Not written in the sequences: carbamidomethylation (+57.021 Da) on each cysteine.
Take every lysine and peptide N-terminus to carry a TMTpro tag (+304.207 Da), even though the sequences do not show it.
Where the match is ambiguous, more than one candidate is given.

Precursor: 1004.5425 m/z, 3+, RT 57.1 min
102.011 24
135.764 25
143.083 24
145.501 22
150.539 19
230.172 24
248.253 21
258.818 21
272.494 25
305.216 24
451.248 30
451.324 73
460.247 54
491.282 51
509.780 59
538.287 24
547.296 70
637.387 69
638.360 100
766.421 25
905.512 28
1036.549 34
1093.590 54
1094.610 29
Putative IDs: {"ADFPTTVGLLAAEEGGGLELEGEK": "90%"}
Modifications: only the fixed ones | Calculated mass: 3010.5996 Da | Precursor mass error: +2.0 ppm | Bonds covered: 7 of 23 | Organism: Mus musculus | Measured neutral mass: 3010.606 Da
Marked peaks:
102.011 24 ?
135.764 25 ?
143.083 24 internal AA
145.501 22 ?
150.539 19 ?
230.172 24 ?
248.253 21 ?
258.818 21 ?
272.494 25 ?
305.216 24 intact tag
451.248 30 ?
451.324 73 y1
460.247 54 ?
491.282 51 b2
509.780 59 ?
538.287 24 ?
547.296 70 ?
637.387 69 y3
638.360 100 b3
766.421 25 y4
905.512 28 ?
1036.549 34 b7
1093.590 54 b8
1094.610 29 ?

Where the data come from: Taxon: Mus musculus. Conditions of this sample: material: medial prefrontal cortex. Enzyme used for proteolysis: trypsin. The instrument in this experiment was Orbitrap Fusion Lumos.